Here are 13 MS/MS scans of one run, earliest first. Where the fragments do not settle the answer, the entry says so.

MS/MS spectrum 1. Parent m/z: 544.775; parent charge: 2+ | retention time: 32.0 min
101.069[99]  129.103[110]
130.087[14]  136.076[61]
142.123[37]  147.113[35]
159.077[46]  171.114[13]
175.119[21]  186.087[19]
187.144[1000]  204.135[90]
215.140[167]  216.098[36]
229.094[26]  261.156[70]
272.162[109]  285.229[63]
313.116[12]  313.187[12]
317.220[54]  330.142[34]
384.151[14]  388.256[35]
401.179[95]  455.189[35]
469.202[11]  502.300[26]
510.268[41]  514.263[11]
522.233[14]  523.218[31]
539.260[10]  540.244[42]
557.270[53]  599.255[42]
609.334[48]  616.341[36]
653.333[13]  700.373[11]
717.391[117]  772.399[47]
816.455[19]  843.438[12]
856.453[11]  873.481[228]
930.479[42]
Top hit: SASAYVTYAR [90%]
PTMs: none
Annotation:
- immonium Y, 136.076
- y5, 609.334
- y6, 772.399
- b2, 159.077
- y8, 930.479
- y4, 510.268
- y1, 175.119
- y7, 843.438
Apparently also in the isolation window: TLGVTNNAIGK [z=2] - y1 147.113, y2 204.135, b2 215.140, b3 272.162, y3 317.220, y4 388.256, y5 502.300, y6 616.341, y7 717.391, y8 816.455, y9 873.481

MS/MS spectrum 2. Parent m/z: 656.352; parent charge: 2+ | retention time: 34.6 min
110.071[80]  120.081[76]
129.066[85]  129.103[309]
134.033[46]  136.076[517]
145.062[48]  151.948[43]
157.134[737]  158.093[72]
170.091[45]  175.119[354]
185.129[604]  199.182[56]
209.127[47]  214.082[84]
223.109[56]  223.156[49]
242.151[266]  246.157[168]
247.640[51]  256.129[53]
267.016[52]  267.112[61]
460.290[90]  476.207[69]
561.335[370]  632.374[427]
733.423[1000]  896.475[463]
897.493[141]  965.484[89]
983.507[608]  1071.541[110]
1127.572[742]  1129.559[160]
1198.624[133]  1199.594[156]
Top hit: LAGSSYTATTIAR [99%]
PTMs: none
Annotation:
- y7, 733.423
- y11, 1127.572
- a2, 157.134
- b2, 185.129
- immonium Y, 136.076
- y6, 632.374
- y5, 561.335
- y1, 175.119
- b3, 242.151
- y2, 246.157
- y4, 460.290
- internal AG, 129.066
- y1-NH3, 158.093
- internal GS, 145.062

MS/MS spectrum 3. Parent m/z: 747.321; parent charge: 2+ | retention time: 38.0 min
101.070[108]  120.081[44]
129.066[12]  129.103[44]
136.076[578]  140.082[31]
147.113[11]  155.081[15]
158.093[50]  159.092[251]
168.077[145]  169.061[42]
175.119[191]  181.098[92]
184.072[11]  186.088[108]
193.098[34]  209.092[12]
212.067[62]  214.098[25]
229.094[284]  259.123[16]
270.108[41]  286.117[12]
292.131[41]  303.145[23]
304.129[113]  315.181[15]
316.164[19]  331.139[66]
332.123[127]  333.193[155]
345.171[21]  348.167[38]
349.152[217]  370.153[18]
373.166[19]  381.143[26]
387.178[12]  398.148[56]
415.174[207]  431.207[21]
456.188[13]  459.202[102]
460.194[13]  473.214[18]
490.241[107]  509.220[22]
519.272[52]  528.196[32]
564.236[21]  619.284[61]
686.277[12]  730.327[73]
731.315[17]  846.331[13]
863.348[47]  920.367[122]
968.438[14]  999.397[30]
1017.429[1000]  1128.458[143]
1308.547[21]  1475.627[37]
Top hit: QGYQPGDEEWER [99%]
PTMs: none
Annotation:
- y8, 1017.429
- immonium Y, 136.076
- immonium W, 159.092
- b3, 349.152
- y1, 175.119
- b2-H2O, 168.077
- y9-NH3, 1128.458
- b3-NH3, 332.123
- y7, 920.367
- b2, 186.088
- a1, 101.070
- y3, 490.241
- b4-H2O, 459.202
- b3-H2O, 331.139
- y4, 619.284
- a2, 158.093
- y6, 863.348
- b2-NH3, 169.061
- internal YQ, 292.131
- internal PGD, 270.108
- internal PGDEE, 528.196
- y8++, 509.220
- y10, 1308.547
- y3-NH3, 473.214
- internal PG, 155.081
- y6-NH3, 846.331

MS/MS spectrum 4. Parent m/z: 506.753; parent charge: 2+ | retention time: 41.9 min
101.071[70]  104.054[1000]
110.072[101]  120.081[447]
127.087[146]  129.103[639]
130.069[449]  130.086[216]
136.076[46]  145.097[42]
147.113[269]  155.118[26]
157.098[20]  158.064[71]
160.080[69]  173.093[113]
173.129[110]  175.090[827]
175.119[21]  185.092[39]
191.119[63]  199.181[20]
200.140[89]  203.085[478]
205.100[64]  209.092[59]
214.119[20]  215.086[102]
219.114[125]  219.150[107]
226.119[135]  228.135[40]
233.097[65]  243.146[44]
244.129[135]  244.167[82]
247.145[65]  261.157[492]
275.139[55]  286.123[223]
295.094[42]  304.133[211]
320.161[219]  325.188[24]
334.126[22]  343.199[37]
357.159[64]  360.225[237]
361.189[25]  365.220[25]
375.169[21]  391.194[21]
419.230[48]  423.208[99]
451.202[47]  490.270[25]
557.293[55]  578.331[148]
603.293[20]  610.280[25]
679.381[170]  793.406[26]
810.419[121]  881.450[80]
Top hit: MAMTAFVNK [99%]
PTMs: none
Annotation:
- immonium M, 104.054
- a2, 175.090
- y1-H2O, 129.103
- y2, 261.157
- b2, 203.085
- immonium F, 120.081
- y1, 147.113
- y3, 360.225
- internal AMT-H2O, 286.123
- internal TAF, 320.161
- y1-NH3, 130.086
- internal AMT, 304.133
- y6, 679.381
- y5, 578.331
- y2-NH3, 244.129
- internal AF, 219.114
- y7, 810.419
- internal TA, 173.093
- internal FV-CO, 219.150
- internal MT-H2O, 215.086
- y8, 881.450
- internal MT, 233.097
- internal FV, 247.145
- internal MT-CO, 205.100
- internal AF-CO, 191.119
- internal TAFV, 419.230
- internal MTAF, 451.202
- y2-H2O, 243.146
- internal TA-CO, 145.097
- y3-NH3, 343.199
- internal FVN, 361.189
- y4-NH3, 490.270
- b3, 334.126
- internal AMTA, 375.169
- internal VN, 214.119

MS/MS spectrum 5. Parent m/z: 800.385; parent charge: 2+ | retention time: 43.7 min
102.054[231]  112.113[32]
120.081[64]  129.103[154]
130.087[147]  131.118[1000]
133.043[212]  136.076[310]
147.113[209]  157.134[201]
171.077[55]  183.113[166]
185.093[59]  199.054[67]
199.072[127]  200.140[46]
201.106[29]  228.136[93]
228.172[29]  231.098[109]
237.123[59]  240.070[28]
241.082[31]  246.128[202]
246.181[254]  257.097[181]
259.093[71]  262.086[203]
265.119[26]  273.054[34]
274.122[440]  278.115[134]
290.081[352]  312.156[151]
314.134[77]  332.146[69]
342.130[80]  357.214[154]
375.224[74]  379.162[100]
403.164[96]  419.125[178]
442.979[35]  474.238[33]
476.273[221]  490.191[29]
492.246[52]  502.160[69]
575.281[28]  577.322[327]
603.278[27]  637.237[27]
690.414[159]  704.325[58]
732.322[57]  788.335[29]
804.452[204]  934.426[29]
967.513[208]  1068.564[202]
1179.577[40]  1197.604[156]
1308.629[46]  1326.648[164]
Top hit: LC[Carbamidomethyl]EETYNLTTEVK [99%]
PTMs: carbamidomethylation on C2
Annotation:
- b2, 274.122
- internal C[Carbamidomethyl]E, 290.081
- y5, 577.322
- immonium Y, 136.076
- y2, 246.181
- immonium E, 102.054
- y4, 476.273
- immonium C(cam), 133.043
- y1, 147.113
- y8, 967.513
- y7, 804.452
- internal C[Carbamidomethyl]E-CO, 262.086
- a2, 246.128
- y9, 1068.564
- internal C[Carbamidomethyl]EE, 419.125
- y11, 1326.648
- y6, 690.414
- y10, 1197.604
- y1-H2O, 129.103
- y3-H2O, 357.214
- y1-NH3, 130.087
- internal YN, 278.115
- internal ET, 231.098
- internal TYN, 379.162
- b3, 403.164
- internal NL, 228.136
- internal TTE-H2O, 314.134
- y3, 375.224
- internal EE, 259.093
- internal TTE, 332.146
- internal TY-CO, 237.123
- internal TYNL, 492.246
- y11-H2O, 1308.629
- internal NL-CO, 200.140
- y10-H2O, 1179.577
- internal EE-H2O, 241.082
- y2-H2O, 228.172
- internal TY, 265.119

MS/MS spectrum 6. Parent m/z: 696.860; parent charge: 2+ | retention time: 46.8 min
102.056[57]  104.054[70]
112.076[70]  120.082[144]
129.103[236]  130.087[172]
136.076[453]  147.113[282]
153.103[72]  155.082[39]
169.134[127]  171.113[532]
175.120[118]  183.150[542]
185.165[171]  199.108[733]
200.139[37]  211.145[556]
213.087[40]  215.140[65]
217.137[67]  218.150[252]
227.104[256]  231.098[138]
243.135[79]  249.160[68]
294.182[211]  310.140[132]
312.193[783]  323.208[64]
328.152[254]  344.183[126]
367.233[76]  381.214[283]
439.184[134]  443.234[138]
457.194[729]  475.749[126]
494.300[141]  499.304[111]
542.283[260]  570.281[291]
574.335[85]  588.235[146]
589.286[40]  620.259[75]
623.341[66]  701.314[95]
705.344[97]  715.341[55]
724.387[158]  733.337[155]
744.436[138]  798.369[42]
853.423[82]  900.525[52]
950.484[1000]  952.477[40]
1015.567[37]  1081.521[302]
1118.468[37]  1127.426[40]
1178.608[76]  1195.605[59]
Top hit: TPIMPETEIYAK [99%]
PTMs: none
Annotation:
- y8, 950.484
- b3, 312.193
- b2, 199.108
- internal PETE, 457.194
- internal PI, 211.145
- internal PI-CO, 183.150
- a2, 171.113
- immonium Y, 136.076
- y9, 1081.521
- internal PETEI, 570.281
- y3, 381.214
- y1, 147.113
- internal PE, 227.104
- internal PET, 328.152
- y2, 218.150
- y1-H2O, 129.103
- b3-H2O, 294.182
- y1-NH3, 130.087
- y6, 724.387
- internal PETEIY, 733.337
- y4, 494.300
- b4, 443.234
- internal ET, 231.098
- internal PET-H2O, 310.140
- y8++, 475.749
- internal TEI, 344.183
- y7, 853.423
- internal EI, 243.135
- immonium M, 104.054
- y5, 623.341
- internal EI-CO, 215.140
- immonium E, 102.056
- internal ET-H2O, 213.087
- y2-H2O, 200.139

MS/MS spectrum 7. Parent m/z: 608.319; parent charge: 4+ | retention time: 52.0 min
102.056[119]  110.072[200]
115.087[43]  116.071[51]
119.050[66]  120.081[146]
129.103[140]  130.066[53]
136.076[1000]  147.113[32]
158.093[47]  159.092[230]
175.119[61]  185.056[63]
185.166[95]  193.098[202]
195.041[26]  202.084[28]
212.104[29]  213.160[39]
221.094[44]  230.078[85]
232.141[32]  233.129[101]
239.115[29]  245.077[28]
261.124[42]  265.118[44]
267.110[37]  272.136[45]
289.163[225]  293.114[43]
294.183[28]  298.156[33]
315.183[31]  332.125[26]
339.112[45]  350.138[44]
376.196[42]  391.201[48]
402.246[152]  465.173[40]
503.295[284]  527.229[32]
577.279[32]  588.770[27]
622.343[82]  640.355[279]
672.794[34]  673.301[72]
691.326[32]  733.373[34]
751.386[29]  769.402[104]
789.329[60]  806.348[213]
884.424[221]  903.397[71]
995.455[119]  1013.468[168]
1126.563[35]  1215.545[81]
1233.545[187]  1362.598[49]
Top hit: VLNPNEKDPPTVYGFGHSALFK [60%]
Annotation:
- immonium Y, 136.076
- immonium H, 110.072
- immonium F, 120.081
- y1-H2O, 129.103
- immonium E, 102.056
- a2, 185.166
- y10+++, 376.196
- b2, 213.160
- y10, 1126.563
- y1, 147.113
- y2, 294.183
Apparently also in the isolation window: DNWKFDPYEGYEDEHTIGGR [z=4] - y1 175.119, b2 230.078, y2 232.141, y3 289.163, y4 402.246, y5 503.295, y6 640.355, b5 691.326, y7 769.402, b6 806.348, y8 884.424, b7 903.397, y9 1013.468, y11 1233.545, y12 1362.598

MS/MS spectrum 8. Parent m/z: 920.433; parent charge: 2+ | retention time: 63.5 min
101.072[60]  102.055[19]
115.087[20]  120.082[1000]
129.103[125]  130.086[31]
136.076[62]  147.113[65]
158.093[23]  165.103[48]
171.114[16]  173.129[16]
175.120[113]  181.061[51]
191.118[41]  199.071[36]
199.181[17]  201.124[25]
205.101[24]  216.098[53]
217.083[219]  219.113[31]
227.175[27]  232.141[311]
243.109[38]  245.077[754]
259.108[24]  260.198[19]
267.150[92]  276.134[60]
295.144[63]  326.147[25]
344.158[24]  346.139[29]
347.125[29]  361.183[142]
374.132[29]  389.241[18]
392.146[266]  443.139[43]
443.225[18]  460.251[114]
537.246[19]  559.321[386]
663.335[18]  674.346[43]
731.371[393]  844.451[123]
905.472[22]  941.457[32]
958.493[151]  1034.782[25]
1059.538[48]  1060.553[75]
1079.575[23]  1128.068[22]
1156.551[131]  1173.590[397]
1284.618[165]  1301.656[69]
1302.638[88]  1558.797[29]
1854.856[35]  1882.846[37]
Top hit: DEFFQNTNIGDVVEGR [99%]
PTMs: none
Annotation:
- immonium F, 120.082
- b2, 245.077
- y11, 1173.590
- y7, 731.371
- y5, 559.321
- y2, 232.141
- b3, 392.146
- a2, 217.083
- y12-NH3, 1284.618
- y9, 958.493
- y3, 361.183
- y11-NH3, 1156.551
- y8, 844.451
- y4, 460.251
- y1, 175.120
- internal FF-CO, 267.150
- y12, 1301.656
- internal FF, 295.144
- internal FQ, 276.134
- immonium Q, 101.072
- internal NT, 216.098
- y10, 1059.538
- y6, 674.346
- internal QN, 243.109
- y9-NH3, 941.457
- b3-H2O, 374.132
- y3-NH3, 344.158
- y1-NH3, 158.093
- internal FFQN, 537.246
- immonium E, 102.055
- y4-NH3, 443.225
- internal IG, 171.114

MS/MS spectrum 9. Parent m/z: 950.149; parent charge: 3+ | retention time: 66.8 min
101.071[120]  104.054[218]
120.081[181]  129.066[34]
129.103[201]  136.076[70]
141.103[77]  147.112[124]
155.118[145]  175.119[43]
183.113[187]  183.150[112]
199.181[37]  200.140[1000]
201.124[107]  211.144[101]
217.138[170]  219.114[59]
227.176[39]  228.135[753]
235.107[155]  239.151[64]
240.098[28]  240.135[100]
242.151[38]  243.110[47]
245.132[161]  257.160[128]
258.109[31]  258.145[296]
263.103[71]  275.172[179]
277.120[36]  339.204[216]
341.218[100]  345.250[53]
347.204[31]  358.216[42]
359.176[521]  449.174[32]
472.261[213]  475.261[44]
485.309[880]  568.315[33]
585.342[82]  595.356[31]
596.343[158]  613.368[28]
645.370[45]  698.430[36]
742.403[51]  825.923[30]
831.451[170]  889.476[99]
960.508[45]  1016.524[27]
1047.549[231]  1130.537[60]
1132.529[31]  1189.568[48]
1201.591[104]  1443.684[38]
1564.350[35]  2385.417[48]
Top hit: NIMLLLNQEEKDC[Carbamidomethyl]SLSAFEQPIQK [99%]
PTMs: carbamidomethylation on C13
Annotation:
- a2, 200.140
- y4, 485.309
- b2, 228.135
- b3, 359.176
- y2-NH3, 258.145
- y9, 1047.549
- immonium M, 104.054
- internal QPI, 339.204
- b4, 472.261
- y1-H2O, 129.103
- internal SL-H2O, 183.113
- immonium F, 120.081
- y2, 275.172
- internal IM-CO, 217.138
- internal IM, 245.132
- y5-NH3, 596.343
- y2-H2O, 257.160
- y1, 147.112
- immonium Q, 101.071
- internal PI-CO, 183.150
- internal SL, 201.124
- internal PI, 211.144
- internal LLN, 341.218
- y7, 889.476
- b5, 585.342
- internal AF, 219.114
- y6, 742.403
- internal NQ, 243.110
- y8, 960.508
- internal IML, 358.216
- internal LL, 227.176
- internal IQ, 242.151
- internal LL-CO, 199.181
- internal FE, 277.120
- b6, 698.430
- b5-NH3, 568.315
- internal QE, 258.109
- y19++, 1132.529
- y14++, 825.923
- y5, 613.368
- internal QE-H2O, 240.098

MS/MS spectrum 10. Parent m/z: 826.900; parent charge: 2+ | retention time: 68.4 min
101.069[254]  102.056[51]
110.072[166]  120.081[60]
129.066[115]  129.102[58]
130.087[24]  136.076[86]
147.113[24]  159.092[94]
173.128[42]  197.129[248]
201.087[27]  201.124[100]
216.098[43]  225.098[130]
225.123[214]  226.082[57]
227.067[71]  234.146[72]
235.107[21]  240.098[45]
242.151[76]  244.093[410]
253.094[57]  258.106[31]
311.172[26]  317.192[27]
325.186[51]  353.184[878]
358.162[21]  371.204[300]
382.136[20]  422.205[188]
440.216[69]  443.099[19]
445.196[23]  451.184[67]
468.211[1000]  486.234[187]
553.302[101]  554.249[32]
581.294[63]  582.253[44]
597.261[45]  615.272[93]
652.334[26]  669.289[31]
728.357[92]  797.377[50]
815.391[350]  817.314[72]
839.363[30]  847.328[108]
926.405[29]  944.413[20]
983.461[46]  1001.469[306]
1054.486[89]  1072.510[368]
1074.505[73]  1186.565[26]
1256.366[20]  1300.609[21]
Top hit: [Gln->pyro-Glu]-QLQDIAWSLEDHSK [99%]
PTMs: cyclisation to pyroglutamate on the N-terminus
Annotation:
- b4, 468.211
- b3, 353.184
- internal QD, 244.093
- y9, 1072.510
- y7, 815.391
- y8, 1001.469
- y3, 371.204
- a2, 197.129
- b2, 225.123
- y4, 486.234
- immonium H, 110.072
- internal HS, 225.098
- a5, 553.302
- internal SL, 201.124
- immonium W, 159.092
- y5, 615.272
- y6, 728.357
- y9-H2O, 1054.486
- internal LQ, 242.151
- y2, 234.146
- a4, 440.216
- b4-NH3, 451.184
- b5, 581.294
- y1-H2O, 129.102
- internal DH, 253.094
- immonium E, 102.056
- a3, 325.186
- y7-H2O, 797.377
- y8-H2O, 983.461
- y5-H2O, 597.261
- internal QD-CO, 216.098
- internal SL-CO, 173.128
- b6, 652.334
- y1, 147.113
- y1-NH3, 130.087
- internal SLED, 445.196
- y11, 1300.609
- internal LED, 358.162
- internal EDH, 382.136

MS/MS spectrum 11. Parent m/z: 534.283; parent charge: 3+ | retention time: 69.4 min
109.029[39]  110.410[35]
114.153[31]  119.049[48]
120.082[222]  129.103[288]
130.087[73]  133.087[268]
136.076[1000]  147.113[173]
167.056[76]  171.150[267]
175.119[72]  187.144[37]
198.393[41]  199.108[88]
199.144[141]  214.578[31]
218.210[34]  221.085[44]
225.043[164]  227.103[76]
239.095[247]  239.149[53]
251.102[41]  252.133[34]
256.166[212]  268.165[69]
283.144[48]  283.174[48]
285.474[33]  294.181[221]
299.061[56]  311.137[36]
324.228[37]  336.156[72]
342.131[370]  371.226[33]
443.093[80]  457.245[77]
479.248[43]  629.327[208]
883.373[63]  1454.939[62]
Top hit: VVGVPEDYLTAYFK [90%]
PTMs: none
Annotation:
- immonium Y, 136.076
- internal PED, 342.131
- y1-H2O, 129.103
- a2, 171.150
- immonium F, 120.082
- y2, 294.181
- b3, 256.166
- y5, 629.327
- y1, 147.113
- b2, 199.144
- internal PE-CO, 199.108
- y3, 457.245
- internal PE, 227.103
- y1-NH3, 130.087
- internal TAY, 336.156
- internal YF-CO, 283.144
- internal YF, 311.137

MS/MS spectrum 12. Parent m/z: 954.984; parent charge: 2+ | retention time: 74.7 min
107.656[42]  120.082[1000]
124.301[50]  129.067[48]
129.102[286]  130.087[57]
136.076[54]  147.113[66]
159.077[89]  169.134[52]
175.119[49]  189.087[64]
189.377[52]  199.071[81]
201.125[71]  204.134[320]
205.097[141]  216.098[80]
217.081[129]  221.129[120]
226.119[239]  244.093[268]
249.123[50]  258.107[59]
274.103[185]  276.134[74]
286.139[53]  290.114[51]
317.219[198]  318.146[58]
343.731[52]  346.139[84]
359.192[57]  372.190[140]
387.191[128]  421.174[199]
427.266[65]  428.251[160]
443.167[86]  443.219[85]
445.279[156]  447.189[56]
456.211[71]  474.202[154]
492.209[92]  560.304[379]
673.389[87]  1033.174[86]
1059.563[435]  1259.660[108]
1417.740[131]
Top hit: DTFGASASITGDIIDQLGK [99%]
PTMs: none
Annotation:
- immonium F, 120.082
- y10, 1059.563
- y5, 560.304
- y2, 204.134
- y1-H2O, 129.102
- internal DQ, 244.093
- b4, 421.174
- y3, 317.219
- internal TGD, 274.103
- y4-NH3, 428.251
- y4, 445.279
- b5-H2O, 474.202
- internal FG, 205.097
- y14, 1417.740
- b2, 217.081
- internal TF-CO, 221.129
- y12, 1259.660
- b5, 492.209
- internal AS, 159.077
- y6, 673.389
- b3-H2O, 346.139
- b2-H2O, 199.071
- internal GAS, 216.098
- internal FGA, 276.134
- internal SI, 201.125
- y1, 147.113
- y4-H2O, 427.266
- a2, 189.087
- internal SASI, 359.192
- y1-NH3, 130.087
- internal GDI, 286.139
- internal TF, 249.123
- internal GA, 129.067

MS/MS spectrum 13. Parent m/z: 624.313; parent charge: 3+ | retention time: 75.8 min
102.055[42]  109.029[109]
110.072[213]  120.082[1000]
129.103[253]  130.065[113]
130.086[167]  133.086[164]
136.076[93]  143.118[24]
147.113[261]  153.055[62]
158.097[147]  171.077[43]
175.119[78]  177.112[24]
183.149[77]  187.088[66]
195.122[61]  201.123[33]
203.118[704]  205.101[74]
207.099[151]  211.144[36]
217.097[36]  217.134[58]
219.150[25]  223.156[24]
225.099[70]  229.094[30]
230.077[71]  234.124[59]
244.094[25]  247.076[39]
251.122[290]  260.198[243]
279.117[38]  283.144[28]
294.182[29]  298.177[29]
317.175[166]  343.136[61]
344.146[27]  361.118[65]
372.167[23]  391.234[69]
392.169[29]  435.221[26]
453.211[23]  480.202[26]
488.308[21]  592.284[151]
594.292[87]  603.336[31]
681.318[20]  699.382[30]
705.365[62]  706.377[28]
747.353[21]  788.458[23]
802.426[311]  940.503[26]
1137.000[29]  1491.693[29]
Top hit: TSAYFAWEIPLSIGC[Carbamidomethyl]R [90%]
PTMs: carbamidomethylation on C15
Annotation:
- immonium F, 120.082
- y7, 802.426
- y5, 592.284
- immonium Y, 136.076
- y1, 175.119
- y6, 705.365
- b2-H2O, 171.077
- immonium E, 102.055
- internal PLS, 298.177
- y3, 392.169
- internal AYFA, 453.211

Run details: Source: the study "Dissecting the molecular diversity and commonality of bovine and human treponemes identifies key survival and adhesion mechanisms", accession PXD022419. Recorded for this sample: material: cell pellet. Protease used: trypsin. Spectrometer: Q Exactive.